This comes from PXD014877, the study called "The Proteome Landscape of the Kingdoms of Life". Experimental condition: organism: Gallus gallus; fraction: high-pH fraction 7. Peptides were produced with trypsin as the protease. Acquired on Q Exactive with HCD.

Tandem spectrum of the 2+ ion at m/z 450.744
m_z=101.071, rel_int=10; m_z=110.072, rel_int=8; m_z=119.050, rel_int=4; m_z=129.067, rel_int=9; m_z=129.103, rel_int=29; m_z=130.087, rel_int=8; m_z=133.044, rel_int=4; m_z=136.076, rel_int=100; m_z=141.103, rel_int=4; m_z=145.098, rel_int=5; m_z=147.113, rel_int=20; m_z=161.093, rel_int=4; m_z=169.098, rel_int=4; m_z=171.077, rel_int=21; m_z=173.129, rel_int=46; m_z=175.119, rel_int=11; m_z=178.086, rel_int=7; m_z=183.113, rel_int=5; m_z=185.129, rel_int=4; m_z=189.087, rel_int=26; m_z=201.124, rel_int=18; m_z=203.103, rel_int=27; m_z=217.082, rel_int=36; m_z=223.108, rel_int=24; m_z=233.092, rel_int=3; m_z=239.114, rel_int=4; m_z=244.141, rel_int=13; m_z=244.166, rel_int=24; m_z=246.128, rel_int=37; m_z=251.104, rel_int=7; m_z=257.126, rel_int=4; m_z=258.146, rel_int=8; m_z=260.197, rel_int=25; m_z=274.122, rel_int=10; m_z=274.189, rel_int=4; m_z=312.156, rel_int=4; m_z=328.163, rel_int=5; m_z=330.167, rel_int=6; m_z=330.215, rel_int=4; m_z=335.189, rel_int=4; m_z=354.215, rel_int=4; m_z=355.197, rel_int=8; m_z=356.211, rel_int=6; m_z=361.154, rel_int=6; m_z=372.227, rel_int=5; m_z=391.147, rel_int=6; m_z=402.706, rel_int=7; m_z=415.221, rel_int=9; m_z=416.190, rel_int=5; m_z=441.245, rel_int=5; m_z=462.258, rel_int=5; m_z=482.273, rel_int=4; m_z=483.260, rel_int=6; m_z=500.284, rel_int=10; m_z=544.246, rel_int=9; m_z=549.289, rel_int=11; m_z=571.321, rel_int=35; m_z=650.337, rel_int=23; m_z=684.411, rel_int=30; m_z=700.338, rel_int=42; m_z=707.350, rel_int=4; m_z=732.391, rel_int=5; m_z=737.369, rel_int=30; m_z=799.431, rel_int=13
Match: TDLAQQPK [confident, 99%]
Modifications: none; Chemical formula: C38H65N11O14; Theoretical neutral mass: 899.4712 Da; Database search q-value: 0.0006; Organism: Gallus gallus; Neutral mass: 899.473 Da; Order not fixed by the main ion series: none
Peaks accounted for: 217.082: b_2, 571.321: y_5, 684.411: y_6, 129.103: y_1-H2O, 189.087: a_2, 244.166: y_2, 147.113: y_1, 799.431: y_7, 101.071: Q immonium, 500.284: y_4, 130.087: y_1-NH3, 355.197: y_3-NH3, 483.260: y_4-NH3, 330.167: b_3, 372.227: y_3, 328.163: int AQQ, 441.245: int LAQQ, 312.156: b_3-H2O, 354.215: y_3-H2O, 482.273: y_4-H2O